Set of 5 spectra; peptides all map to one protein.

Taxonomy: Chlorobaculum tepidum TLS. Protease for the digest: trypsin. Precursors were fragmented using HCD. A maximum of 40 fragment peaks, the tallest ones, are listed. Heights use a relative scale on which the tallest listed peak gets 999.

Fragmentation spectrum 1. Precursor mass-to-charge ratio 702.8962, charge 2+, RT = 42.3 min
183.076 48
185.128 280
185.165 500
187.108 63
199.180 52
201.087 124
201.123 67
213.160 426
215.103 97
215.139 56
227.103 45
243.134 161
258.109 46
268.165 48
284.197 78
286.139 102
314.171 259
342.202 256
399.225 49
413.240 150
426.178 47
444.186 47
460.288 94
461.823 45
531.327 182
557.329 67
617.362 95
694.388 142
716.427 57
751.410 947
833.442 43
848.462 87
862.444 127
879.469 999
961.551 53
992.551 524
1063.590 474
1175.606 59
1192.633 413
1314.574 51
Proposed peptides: {"VLEALQGYATAIR": "99%"}
Assignments: y4+ at 460.288 | y5+ at 531.327 | y6+ at 694.388 | y7+ at 751.410 | y8+ at 879.469 | y9+ at 992.551 | y10+ at 1063.590 | y11+ at 1192.633 | b2+ at 213.160 | b3+ at 342.202 | b4+ at 413.240 | y8-NH3+ at 862.444 | y11-NH3+ at 1175.606 | a2+ at 185.165 | int. AL at 185.128 | int. LE-CO at 215.139 | int. LE at 243.134 | int. LEA at 314.171
Probably mixed in: EAGWEFEPEALK, 2+, precursor 703.34. Ions: b2+ at 201.087 | b3+ at 258.109 | b4+ at 444.186 | y5+ at 557.329 | y7+ at 833.442

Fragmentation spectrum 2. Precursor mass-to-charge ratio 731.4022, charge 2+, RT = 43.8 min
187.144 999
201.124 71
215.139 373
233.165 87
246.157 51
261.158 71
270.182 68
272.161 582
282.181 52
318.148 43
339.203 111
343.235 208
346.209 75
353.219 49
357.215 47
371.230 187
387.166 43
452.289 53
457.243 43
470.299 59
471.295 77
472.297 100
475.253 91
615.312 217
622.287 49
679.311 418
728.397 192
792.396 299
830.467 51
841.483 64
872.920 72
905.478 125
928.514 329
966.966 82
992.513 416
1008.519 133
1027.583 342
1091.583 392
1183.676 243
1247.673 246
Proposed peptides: {"TIGVVSLLGM[Oxidation]EQAK": "99%"}
Assignments: y3+ at 346.209 | y4+ at 475.253 | y5+ at 622.287 | y6+ at 679.311 | y7+ at 792.396 | y8+ at 905.478 | y9+ at 992.513 | y10+ at 1091.583 | y12+ at 1247.673 | b2+ at 215.139 | b3+ at 272.161 | b4+ at 371.230 | b5+ at 470.299 | y2-NH3+ at 201.124 | y4-H2O+ at 457.243 | y6-CH4SO+ at 615.312 | y7-CH4SO+ at 728.397 | y8-CH4SO+ at 841.483 | y9-CH4SO+ at 928.514 | y10-CH4SO+ at 1027.583 | y12-CH4SO+ at 1183.676 | b4-H2O+ at 353.219 | b5-H2O+ at 452.289 | a2+ at 187.144 | a4+ at 343.235 | int. IGV at 270.182 | int. LGM[Oxidation] at 318.148

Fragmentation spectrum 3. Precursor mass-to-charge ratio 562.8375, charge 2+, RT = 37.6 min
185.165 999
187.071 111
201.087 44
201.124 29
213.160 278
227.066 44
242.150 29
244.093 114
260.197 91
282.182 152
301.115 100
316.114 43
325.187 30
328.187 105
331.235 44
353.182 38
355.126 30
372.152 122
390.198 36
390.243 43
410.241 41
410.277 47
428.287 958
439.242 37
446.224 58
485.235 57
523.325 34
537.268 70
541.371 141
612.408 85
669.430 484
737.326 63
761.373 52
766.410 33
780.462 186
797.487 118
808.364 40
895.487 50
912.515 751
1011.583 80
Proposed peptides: {"LVDQGALPALK": "99%"}
Assignments: y2+ at 260.197 | y3+ at 331.235 | y4+ at 428.287 | y5+ at 541.371 | y6+ at 612.408 | y7+ at 669.430 | y8+ at 797.487 | y9+ at 912.515 | y10+ at 1011.583 | b2+ at 213.160 | b3+ at 328.187 | y4-H2O+ at 410.277 | y8-NH3+ at 780.462 | y9-NH3+ at 895.487 | a2+ at 185.165 | int. GAL at 242.150 | int. DQ at 244.093 | int. ALP at 282.182 | int. DQG at 301.115 | int. DQGA at 372.152

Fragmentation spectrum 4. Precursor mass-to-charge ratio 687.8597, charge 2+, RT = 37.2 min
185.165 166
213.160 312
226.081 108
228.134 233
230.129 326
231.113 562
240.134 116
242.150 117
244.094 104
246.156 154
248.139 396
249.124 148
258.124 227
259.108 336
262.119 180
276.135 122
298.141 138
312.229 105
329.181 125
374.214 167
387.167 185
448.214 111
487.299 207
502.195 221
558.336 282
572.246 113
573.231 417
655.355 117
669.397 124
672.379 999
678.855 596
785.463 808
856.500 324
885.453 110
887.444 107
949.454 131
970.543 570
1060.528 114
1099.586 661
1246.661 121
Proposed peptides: {"QFENAINAIQAR": "99%"}
Assignments: y2+ at 246.156 | y3+ at 374.214 | y4+ at 487.299 | y5+ at 558.336 | y6+ at 672.379 | y7+ at 785.463 | y8+ at 856.500 | y9+ at 970.543 | y10+ at 1099.586 | y11+ at 1246.661 | b2+ at 276.135 | y6-NH3+ at 655.355 | b2-H2O+ at 258.124 | b2-NH3+ at 259.108 | b3-H2O+ at 387.167 | b4-NH3+ at 502.195 | b5-H2O+ at 572.246 | b5-NH3+ at 573.231 | a2+ at 248.139 | precursor-H2O++ at 678.855 | int. EN-H2O at 226.081 | int. IN at 228.134 | int. IQ at 242.150 | int. EN at 244.094

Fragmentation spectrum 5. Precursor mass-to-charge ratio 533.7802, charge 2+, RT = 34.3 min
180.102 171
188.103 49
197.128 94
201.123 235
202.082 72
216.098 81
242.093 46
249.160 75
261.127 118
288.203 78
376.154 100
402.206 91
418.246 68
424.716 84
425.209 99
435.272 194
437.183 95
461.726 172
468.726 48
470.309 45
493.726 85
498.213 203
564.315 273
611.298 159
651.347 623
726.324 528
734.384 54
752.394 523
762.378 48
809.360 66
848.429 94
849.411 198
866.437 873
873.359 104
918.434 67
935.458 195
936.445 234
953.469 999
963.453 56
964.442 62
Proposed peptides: {"LSNTSEFLR": "99%"}
Assignments: y2+ at 288.203 | y3+ at 435.272 | y4+ at 564.315 | y5+ at 651.347 | y6+ at 752.394 | y7+ at 866.437 | y8+ at 953.469 | b2+ at 201.123 | y3-NH3+ at 418.246 | y6-H2O+ at 734.384 | y7-H2O+ at 848.429 | y7-NH3+ at 849.411 | y7-H2O++ at 424.716 | y7-NH3++ at 425.209 | y8-H2O+ at 935.458 | y8-NH3+ at 936.445 | y8-NH3++ at 468.726 | int. NT-CO at 188.103 | int. SN at 202.082 | int. NT at 216.098

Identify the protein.
DNA helicase, putative (CT1622, Q8KC08).